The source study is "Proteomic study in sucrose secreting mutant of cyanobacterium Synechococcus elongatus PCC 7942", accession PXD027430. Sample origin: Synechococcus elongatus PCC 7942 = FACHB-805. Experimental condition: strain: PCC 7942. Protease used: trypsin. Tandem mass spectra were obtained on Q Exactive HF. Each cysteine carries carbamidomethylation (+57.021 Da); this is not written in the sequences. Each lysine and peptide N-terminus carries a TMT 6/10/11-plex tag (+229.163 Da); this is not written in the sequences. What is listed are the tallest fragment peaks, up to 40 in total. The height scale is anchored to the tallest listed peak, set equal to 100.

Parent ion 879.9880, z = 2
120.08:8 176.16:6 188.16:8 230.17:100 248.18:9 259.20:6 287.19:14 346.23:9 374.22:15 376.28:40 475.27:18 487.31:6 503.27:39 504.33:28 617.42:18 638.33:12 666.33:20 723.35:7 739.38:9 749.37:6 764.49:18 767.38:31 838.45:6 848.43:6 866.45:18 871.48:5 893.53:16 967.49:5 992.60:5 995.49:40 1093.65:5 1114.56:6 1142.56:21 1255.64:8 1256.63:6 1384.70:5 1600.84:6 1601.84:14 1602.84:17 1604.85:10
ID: GSEYTVEFLQK [secure, 99%]
Mods: only the fixed ones
Calculated mass: 1757.9605 Da
Precursor mass error: +0.5 ppm
Explained intensity: 85%
Organism: Synechococcus elongatus
What each peak is:
| m/z | ion |
|---|---|
| 120.08 | immonium F |
| 230.17 | intact tag |
| 259.20 | a1 |
| 287.19 | b1 |
| 346.23 | a2 |
| 374.22 | b2 |
| 376.28 | y1 |
| 475.27 | a3 |
| 487.31 | y2-NH3 |
| 503.27 | b3 |
| 504.33 | y2 |
| 617.42 | y3 |
| 638.33 | a4 |
| 666.33 | b4 |
| 739.38 | a5 |
| 749.37 | b5-H2O |
| 764.49 | y4 |
| 767.38 | b5 |
| 838.45 | a6 |
| 848.43 | b6-H2O |
| 866.45 | b6 |
| 893.53 | y5 |
| 967.49 | a7 |
| 992.60 | y6 |
| 995.49 | b7 |
| 1093.65 | y7 |
| 1114.56 | a8 |
| 1142.56 | b8 |
| 1255.64 | b9 |